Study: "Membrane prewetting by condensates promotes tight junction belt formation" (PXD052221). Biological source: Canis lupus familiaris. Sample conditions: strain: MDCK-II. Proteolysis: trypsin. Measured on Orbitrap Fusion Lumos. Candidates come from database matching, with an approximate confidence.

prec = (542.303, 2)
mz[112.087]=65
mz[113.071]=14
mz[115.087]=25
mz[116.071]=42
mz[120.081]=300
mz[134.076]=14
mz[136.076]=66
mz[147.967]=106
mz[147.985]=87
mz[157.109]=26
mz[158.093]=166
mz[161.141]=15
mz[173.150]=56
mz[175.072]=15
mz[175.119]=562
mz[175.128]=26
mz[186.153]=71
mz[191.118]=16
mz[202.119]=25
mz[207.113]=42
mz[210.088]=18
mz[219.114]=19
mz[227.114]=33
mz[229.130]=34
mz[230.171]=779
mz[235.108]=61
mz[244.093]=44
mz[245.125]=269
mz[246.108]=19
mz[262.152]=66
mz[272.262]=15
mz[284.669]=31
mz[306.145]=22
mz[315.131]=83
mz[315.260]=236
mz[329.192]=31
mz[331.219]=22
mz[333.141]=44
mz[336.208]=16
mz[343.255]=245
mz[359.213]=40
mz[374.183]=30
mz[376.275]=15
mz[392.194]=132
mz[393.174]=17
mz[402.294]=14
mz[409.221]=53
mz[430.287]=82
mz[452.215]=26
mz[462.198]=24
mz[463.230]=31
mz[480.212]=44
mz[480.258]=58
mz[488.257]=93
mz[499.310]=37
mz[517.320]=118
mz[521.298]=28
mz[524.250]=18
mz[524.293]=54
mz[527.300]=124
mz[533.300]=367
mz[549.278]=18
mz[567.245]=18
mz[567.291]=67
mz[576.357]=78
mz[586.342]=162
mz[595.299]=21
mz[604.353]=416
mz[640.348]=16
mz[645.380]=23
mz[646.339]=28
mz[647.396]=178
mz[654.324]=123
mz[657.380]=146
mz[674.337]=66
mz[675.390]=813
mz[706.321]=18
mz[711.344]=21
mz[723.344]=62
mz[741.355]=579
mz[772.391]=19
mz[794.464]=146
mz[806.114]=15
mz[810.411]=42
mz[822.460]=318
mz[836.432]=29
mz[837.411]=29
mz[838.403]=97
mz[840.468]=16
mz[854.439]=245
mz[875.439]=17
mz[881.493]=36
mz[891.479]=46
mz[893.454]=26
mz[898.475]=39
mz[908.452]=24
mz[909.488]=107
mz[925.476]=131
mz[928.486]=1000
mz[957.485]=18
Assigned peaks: 675.390 b5, 230.171 tag ion, 741.355 y7, 175.119 y1, 604.353 b4, 533.300 prec-H2O²⁺, 822.460 b6, 120.081 imm. F, 245.125 y2-NH3, 343.255 b1, 315.260 a1, 647.396 a5, 158.093 y1-NH3, 586.342 b4-H2O, 794.464 a6, 657.380 b5-H2O, 392.194 y3-NH3, 654.324 y6, 517.320 b3, 909.488 b7, 430.287 b2, 576.357 a4, 567.291 y5, 262.152 y2, 112.087 imm. R-NH3, 723.344 y7-H2O, 235.108 int(FS), 480.258 y4, 409.221 y3, 891.479 b7-H2O, 333.141 int(SSSA), 207.113 int(FS-CO), 499.310 b3-H2O, 881.493 a7, 463.230 y4-NH3, 157.109 y1-H2O, 306.145 int(SAF), 219.114 int(AF), 246.108 int(SSA), 549.278 y5-H2O, 191.118 int(AF-CO), 175.072 int(SS), 402.294 a2
Peptide: (+229.16)-ISSSAFSR
How sure: 0.99
Not ruled out: n/a
Molecular formula: C44[13C]4H79N12[15N]O15
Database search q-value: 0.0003
Stretches of unproven order: none